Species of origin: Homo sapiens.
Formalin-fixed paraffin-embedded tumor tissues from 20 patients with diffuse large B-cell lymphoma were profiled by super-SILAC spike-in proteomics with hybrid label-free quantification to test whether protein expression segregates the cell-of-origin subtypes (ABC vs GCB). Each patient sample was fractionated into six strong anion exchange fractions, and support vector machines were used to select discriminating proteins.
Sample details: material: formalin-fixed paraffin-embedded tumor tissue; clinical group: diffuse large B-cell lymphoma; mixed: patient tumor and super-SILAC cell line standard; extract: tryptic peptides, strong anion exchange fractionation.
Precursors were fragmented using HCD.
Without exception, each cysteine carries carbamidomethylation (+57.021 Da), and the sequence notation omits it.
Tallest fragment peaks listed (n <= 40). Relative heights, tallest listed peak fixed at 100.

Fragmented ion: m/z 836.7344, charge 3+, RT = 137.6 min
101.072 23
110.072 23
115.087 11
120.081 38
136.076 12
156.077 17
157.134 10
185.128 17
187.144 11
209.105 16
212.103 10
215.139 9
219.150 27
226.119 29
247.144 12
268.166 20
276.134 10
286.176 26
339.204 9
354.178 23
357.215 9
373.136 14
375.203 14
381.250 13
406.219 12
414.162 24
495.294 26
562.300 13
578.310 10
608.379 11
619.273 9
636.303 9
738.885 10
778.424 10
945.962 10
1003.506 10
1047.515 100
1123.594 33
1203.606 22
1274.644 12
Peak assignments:
| m/z | ion |
|---|---|
| 156.077 | y1 |
| 406.219 | y3 |
| 578.310 | y5 |
| 778.424 | y7 |
| 1123.594 | y10 |
| 562.300 | y10(2+) |
| 738.885 | y13(2+) |
| 247.144 | b2 |
| 375.203 | b3 |
| 619.273 | b5 |
| 219.150 | a2 |
| 268.166 | internal LTA-H2O |
| 286.176 | internal LTA |
| 354.178 | internal PQQ |
| 373.136 | internal QED |
| 414.162 | internal DPNS |
| 101.072 | Imm-Q |
| 110.072 | Imm-H |
| 120.081 | Imm-F |
Candidate sequences:
1. VFQEDPNSDPQQPTFSLTAHLH (0.90)
Molecular formula: C111H162N30O37
Monoisotopic mass: 2507.1717 Da
Precursor mass error: +3.8 ppm
Bond coverage: 9 of 21
Source protein: Probable cytosolic iron-sulfur protein assembly protein CIAO1 (CIAO1, O76071)
Residues: 278-299
Protein's organism: Homo sapiens
Measured neutral mass: 2507.181 Da
Order taken from the database: V1-F2, E4-D5, P6-D9, P10-Q12, P13-F15, S16-L17, T18-A19, H20-L21